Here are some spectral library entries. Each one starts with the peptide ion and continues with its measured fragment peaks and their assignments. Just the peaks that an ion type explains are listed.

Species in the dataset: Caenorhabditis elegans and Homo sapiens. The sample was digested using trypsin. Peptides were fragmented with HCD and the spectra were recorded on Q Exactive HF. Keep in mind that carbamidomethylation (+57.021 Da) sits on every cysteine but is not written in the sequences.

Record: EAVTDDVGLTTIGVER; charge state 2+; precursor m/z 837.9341
171.113 8 [int. AV]
173.092 24 [a2]
173.128 13 [int. VT-CO]
175.119 41 [y1]
183.077 14 [b2-H2O]
183.112 9 [int. VT-H2O]
187.144 7 [int. LT-CO]
197.128 10 [int. LT-H2O]
201.087 72 [b2]
201.122 24 [int. VT]
215.139 8 [int. LT]
217.081 8 [int. TD]
272.162 8 [a3]
282.145 15 [b3-H2O]
300.156 17 [b3]
304.161 10 [y2]
332.109 36 [int. TDD]
383.193 17 [b4-H2O]
401.202 6 [b4]
431.180 17 [int. VTDD]
460.252 28 [y4]
573.331 9 [y5]
613.250 9 [b6-H2O]
631.258 10 [b6]
674.390 17 [y6]
775.434 37 [y7]
888.515 17 [y8]
945.539 100 [y9]
1044.610 31 [y10]
1159.637 25 [y11]
1274.660 32 [y12]
1375.709 53 [y13]
Reliability: very high

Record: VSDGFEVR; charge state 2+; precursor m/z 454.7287
72.081 100 [V immonium]
84.045 9 [E-H2O immonium]
102.056 7 [E immonium]
120.081 77 [F immonium]
158.092 6 [y1-NH3]
159.113 30 [a2]
169.097 31 [b2-H2O]
175.119 21 [y1]
187.108 16 [b2]
257.161 11 [y2-NH3]
274.187 19 [y2]
275.654 7 [y4^2]
403.231 6 [y3]
550.299 5 [y4]
607.321 30 [y5]
722.347 23 [y6]
809.382 27 [y7]
Reliability: very high

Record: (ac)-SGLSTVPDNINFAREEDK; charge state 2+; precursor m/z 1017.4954
147.113 5 [y1]
169.061 3 [b2-H2O]
171.077 5 [int. ST-H2O]
171.113 2 [int. GL]
185.093 2 [int. PD-CO]
189.087 2 [int. ST]
200.140 2 [int. NI-CO]
201.124 3 [int. LS]
213.087 2 [int. PD]
228.135 2 [int. NI]
240.133 4 [int. GLS-H2O]
258.145 3 [int. GLS]
262.140 4 [y2]
272.160 33 [a3]
300.155 86 [b3]
327.129 5 [int. PDN]
369.177 21 [b4-H2O]
387.187 13 [b4]
426.197 4 [int. VPDN]
440.215 3 [int. PDNI]
470.225 33 [b5-H2O]
569.294 13 [b6-H2O]
618.307 3 [y10^2]
676.329 2 [y5]
715.833 4 [y12-NH3^2]
724.345 29 [y12^2]
747.367 4 [y6]
773.883 3 [y13^2]
877.411 2 [y7-NH3]
894.445 4 [y7]
991.461 2 [y8-NH3]
1008.477 9 [y8]
1121.558 3 [y9]
1218.581 2 [y10-NH3]
1235.603 14 [y10]
1350.626 4 [y11]
1429.678 6 [y12-H2O]
1430.654 9 [y12-NH3]
1447.682 100 [y12]
1546.752 7 [y13]
1647.803 6 [y14]
1734.836 7 [y15]
Reliability: very high

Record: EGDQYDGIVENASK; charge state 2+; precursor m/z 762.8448
129.102 78 [y1-H2O]
130.087 46 [y1-NH3]
136.076 44 [Y immonium]
147.113 77 [y1]
169.061 29 [b2-H2O]
234.144 39 [y2]
284.088 77 [b3-H2O]
301.114 87 [int. GDQ]
305.181 24 [y3]
412.146 70 [b4-H2O]
419.225 58 [y4]
430.159 21 [b4]
548.270 61 [y5]
575.209 17 [b5-H2O]
603.296 17 [y11-H2O^2]
647.341 84 [y6]
817.444 73 [y8]
932.469 100 [y9]
1095.533 59 [y10]
Reliability: very high

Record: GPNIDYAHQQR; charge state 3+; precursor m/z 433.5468
101.072 20 [Q immonium]
110.072 54 [H immonium]
127.087 53 [a2]
136.076 43 [Y immonium]
155.081 21 [b2]
158.092 10 [y1-NH3]
175.119 100 [y1]
284.651 22 [y4^2]
320.170 14 [y5^2]
401.699 13 [y6^2]
431.236 23 [y3]
459.215 14 [y7^2]
568.296 24 [y4]
639.329 13 [y5]
802.388 11 [y6]
917.428 19 [y7]
Reliability: very high